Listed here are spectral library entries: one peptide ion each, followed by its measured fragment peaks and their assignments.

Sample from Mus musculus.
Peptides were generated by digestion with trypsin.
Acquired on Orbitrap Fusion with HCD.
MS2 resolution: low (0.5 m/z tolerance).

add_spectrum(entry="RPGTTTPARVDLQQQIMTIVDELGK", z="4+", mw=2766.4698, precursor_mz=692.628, x=[120.2, 129.1, 136.0, 157.1, 187.2, 199.2, 201.1, 203.1, 204.2, 215.1, 229.1, 298.5, 308.0, 317.2, 328.2, 344.3, 372.2, 387.2, 446.2, 447.1, 454.8, 457.4, 465.4, 469.4, 507.9, 550.6, 561.4, 576.7, 577.4, 588.3, 633.4, 642.0, 660.3, 697.5, 698.4, 745.1, 761.5, 762.5, 773.3, 797.3, 798.4, 825.5, 826.3, 874.5, 875.4, 881.8, 882.5, 908.4, 909.3, 926.4, 947.6, 988.7, 989.6, 1004.5, 1005.5, 1006.5, 1007.4, 1054.4, 1055.3, 1102.7, 1118.5, 1119.8, 1167.5, 1246.5], ab=[96, 212, 139, 87, 172, 104, 142, 90, 70, 119, 84, 68, 68, 77, 113, 56, 68, 68, 150, 59, 59, 75, 158, 60, 177, 106, 198, 200, 123, 115, 360, 266, 403, 961, 216, 151, 525, 207, 214, 106, 105, 999, 225, 360, 189, 191, 301, 159, 99, 93, 108, 111, 151, 61, 493, 192, 100, 50, 60, 71, 144, 82, 51, 56], assignment=["", "a1 or y1-H2O", "", "", "", "", "", "", "", "", "", "", "", "y3", "", "", "", "y7^2", "y4", "y4 iso1", "", "", "b13^3", "", "", "", "y5", "", "", "b16^3", "b12^2", "", "y6", "b13^2", "", "", "b14^2", "", "y7", "", "", "b15^2", "", "y8", "y8 iso1", "b16^2", "", "", "", "", "b17^2", "", "", "", "y9", "y9 iso1", "", "", "", "", "y10", "", "", ""])
Reliability: almost certain

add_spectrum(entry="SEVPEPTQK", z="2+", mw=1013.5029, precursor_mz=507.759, x=[129.0, 130.1, 145.1, 159.1, 187.1, 189.0, 217.0, 218.1, 242.1, 258.2, 275.2, 295.4, 316.1, 349.1, 350.2, 365.5, 370.1, 398.5, 429.0, 443.3, 473.3, 480.2, 490.0, 498.7, 502.1, 587.3, 588.2, 595.2, 602.3, 617.4, 624.2, 645.0, 674.9, 699.3, 700.3, 738.1, 769.3, 789.4, 798.4, 799.4, 807.1, 810.6, 813.4, 828.4, 839.8, 885.8, 902.4, 903.5, 907.3, 912.4, 958.8, 996.9, 1004.8, 1007.4, 1022.3], ab=[209, 137, 139, 225, 158, 375, 999, 85, 168, 72, 79, 184, 113, 84, 495, 103, 83, 117, 117, 119, 429, 127, 184, 190, 165, 417, 94, 83, 90, 77, 78, 82, 126, 995, 238, 61, 45, 46, 158, 69, 36, 28, 31, 99, 34, 62, 22, 20, 17, 18, 18, 17, 10, 12, 13], assignment=["y1-H2O", "", "", "", "", "a2", "b2", "", "", "y2-NH3", "y2", "", "b3", "", "y6^2", "", "", "", "", "", "y4", "", "", "precursor-H2O^2", "", "", "", "", "y5", "", "", "", "", "y6", "y6 iso1", "", "", "", "y7", "y7 iso1", "", "", "", "", "", "", "", "", "", "", "", "", "", "", ""])
Reliability: almost certain

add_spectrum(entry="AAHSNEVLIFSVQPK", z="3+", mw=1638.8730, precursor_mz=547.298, x=[120.2, 129.1, 136.0, 169.0, 175.1, 187.2, 219.1, 233.2, 244.1, 249.2, 272.2, 277.2, 316.1, 332.4, 341.3, 354.1, 355.2, 372.2, 422.7, 424.6, 452.2, 462.2, 471.3, 499.2, 532.5, 558.3, 559.2, 567.3, 610.2, 611.3, 646.3, 647.3, 680.3, 681.2, 705.4, 706.4, 709.3, 710.3, 719.4, 751.3, 805.4, 818.4, 819.4, 822.4, 823.3, 848.3, 910.5, 931.6, 932.5, 933.8, 935.4, 936.5, 1029.7, 1030.5, 1053.8, 1055.4, 1056.4, 1117.4, 1151.5, 1169.4, 1170.3, 1171.4, 1172.5, 1269.5], ab=[337, 277, 274, 171, 199, 221, 241, 172, 491, 342, 473, 153, 125, 113, 213, 118, 274, 115, 96, 642, 95, 106, 175, 145, 180, 519, 163, 130, 646, 184, 167, 113, 283, 146, 999, 358, 719, 291, 223, 189, 71, 685, 159, 585, 228, 407, 51, 191, 74, 35, 127, 82, 13, 15, 12, 29, 24, 17, 14, 56, 76, 26, 15, 23], assignment=["F immonium", "y1-H2O", "", "", "", "", "", "", "y2", "", "", "", "", "", "", "y3-H2O", "b7^2 or y3-NH3", "y3", "", "", "", "", "y4", "", "", "y5", "y5 iso1", "", "b6", "b6 iso1", "", "", "", "", "y6", "y6 iso1", "b7", "b7 iso1", "", "", "b8-NH3", "y7", "y7 iso1", "b8", "b8 iso1", "", "", "y8", "y8 iso1", "", "b9", "b9 iso1", "", "y9", "", "", "", "", "b11-H2O", "b11", "", "", "", ""])
Reliability: almost certain

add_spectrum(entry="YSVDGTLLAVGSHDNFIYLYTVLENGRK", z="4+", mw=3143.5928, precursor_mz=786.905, x=[129.1, 136.0, 137.1, 159.0, 178.1, 187.1, 207.1, 215.2, 223.1, 233.1, 235.1, 251.1, 332.2, 343.2, 360.1, 369.2, 442.2, 474.2, 490.2, 540.6, 549.2, 550.3, 587.3, 589.6, 592.2, 603.3, 604.2, 669.4, 686.1, 693.7, 716.3, 717.3, 721.4, 723.1, 767.0, 803.9, 837.5, 843.9, 884.5, 893.5, 894.5, 916.5, 932.7, 933.7, 950.5, 971.7, 994.5, 1008.3, 1037.7, 1063.7, 1064.7, 1079.6, 1080.6, 1106.3, 1113.4, 1148.8, 1149.4, 1162.8, 1192.7, 1205.4, 1262.0, 1325.8, 1355.7, 1356.7], ab=[95, 999, 85, 135, 109, 146, 331, 121, 291, 116, 101, 280, 65, 83, 63, 87, 56, 89, 62, 98, 381, 127, 66, 81, 84, 118, 68, 61, 56, 57, 210, 95, 73, 86, 84, 109, 264, 118, 202, 119, 139, 210, 198, 161, 165, 293, 150, 73, 167, 240, 162, 220, 114, 197, 176, 195, 70, 77, 97, 205, 56, 62, 88, 81], assignment=["y1-H2O", "Y immonium", "", "", "", "", "", "", "a2", "b2-H2O or b4^2", "", "b2", "b3-H2O", "y3-NH3", "y3", "", "", "y4", "", "", "", "", "", "", "", "y5", "", "", "", "", "y6", "y6 iso1", "", "", "", "y21^3", "", "", "", "", "", "y8", "y25^3", "", "", "", "", "", "", "y18^2", "", "y9", "y9 iso1", "b20-H2O^2", "y19^2", "y20^2", "", "", "y10", "y21^2", "y22^2", "", "y11", "y11 iso1"])
Reliability: almost certain

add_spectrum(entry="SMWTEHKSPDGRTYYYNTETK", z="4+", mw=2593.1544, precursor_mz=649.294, x=[129.1, 130.1, 143.0, 147.1, 159.1, 191.1, 219.0, 230.1, 248.1, 249.1, 266.1, 290.1, 350.2, 352.2, 359.2, 368.1, 377.1, 399.4, 429.2, 433.3, 450.0, 478.3, 488.2, 496.3, 524.2, 536.5, 554.2, 560.2, 582.8, 592.2, 640.9, 654.2, 698.4, 699.4, 730.7, 731.3, 778.0, 786.8, 792.7, 793.4, 804.4, 836.4, 838.9, 847.6, 848.4, 857.4, 903.1, 912.0, 913.0, 980.5, 981.5, 983.4, 1002.0, 1045.1, 1056.4, 1065.1, 1066.0, 1095.7, 1101.1, 1106.7, 1115.5, 1130.5, 1148.5, 1447.5], ab=[242, 176, 975, 181, 494, 790, 159, 82, 321, 57, 83, 57, 39, 39, 34, 95, 38, 55, 48, 44, 42, 64, 41, 57, 50, 61, 61, 59, 55, 82, 118, 284, 620, 120, 298, 194, 105, 427, 999, 473, 312, 105, 111, 279, 213, 106, 63, 272, 70, 151, 159, 63, 45, 85, 50, 158, 79, 70, 27, 31, 32, 22, 30, 26], assignment=["y1-H2O", "", "", "y1", "W immonium", "a2", "b2", "y2-H2O", "y2", "", "", "", "", "", "y3-H2O", "", "", "", "", "", "", "y4", "b4-H2O", "", "", "", "", "", "", "y5", "", "y16^3", "y11^2", "", "y18^3", "", "", "y19-H2O^3", "y19^3", "", "y13^2", "y20^3", "b14^2 or y14-H2O^2", "y14^2", "", "", "y15-H2O^2", "", "", "y16^2", "", "", "b16^2", "y17^2", "", "", "", "y18^2", "", "", "", "", "", ""])
Reliability: almost certain

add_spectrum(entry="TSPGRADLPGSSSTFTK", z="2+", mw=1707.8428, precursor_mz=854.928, x=[129.1, 130.1, 135.9, 147.2, 175.2, 244.1, 246.1, 248.1, 249.2, 317.2, 352.0, 381.2, 429.7, 468.1, 477.2, 486.4, 497.4, 499.1, 507.0, 554.5, 566.3, 581.5, 595.3, 598.3, 621.5, 627.2, 661.0, 665.3, 685.3, 690.5, 761.0, 784.6, 790.4, 791.4, 796.4, 798.4, 834.1, 845.7, 846.4, 857.4, 911.4, 933.5, 934.5, 955.6, 965.5, 995.5, 1002.4, 1024.5, 1025.6, 1064.7, 1083.6, 1088.6, 1107.5, 1108.5, 1114.7, 1158.8, 1195.8, 1196.6, 1241.7, 1242.7, 1243.7, 1314.6, 1461.7, 1462.7], ab=[309, 232, 163, 488, 217, 142, 204, 540, 251, 132, 149, 144, 146, 163, 159, 154, 132, 177, 220, 216, 232, 352, 356, 241, 265, 208, 301, 219, 662, 267, 367, 488, 999, 622, 392, 656, 537, 574, 557, 458, 608, 189, 220, 205, 188, 261, 149, 328, 133, 178, 135, 127, 247, 206, 155, 176, 247, 212, 415, 308, 140, 126, 164, 137], assignment=["y1-H2O", "", "", "y1", "", "", "", "y2", "", "", "", "", "", "", "", "", "", "b5", "", "", "y5-NH3", "", "", "", "", "", "", "", "b7", "", "y15^2", "", "", "", "", "b8", "", "precursor-H2O^2", "", "", "y9", "", "b10-H2O", "", "", "", "", "y10", "y10 iso1", "", "", "", "", "", "", "", "", "", "", "", "", "b14", "b15", "b15 iso1"])
Reliability: almost certain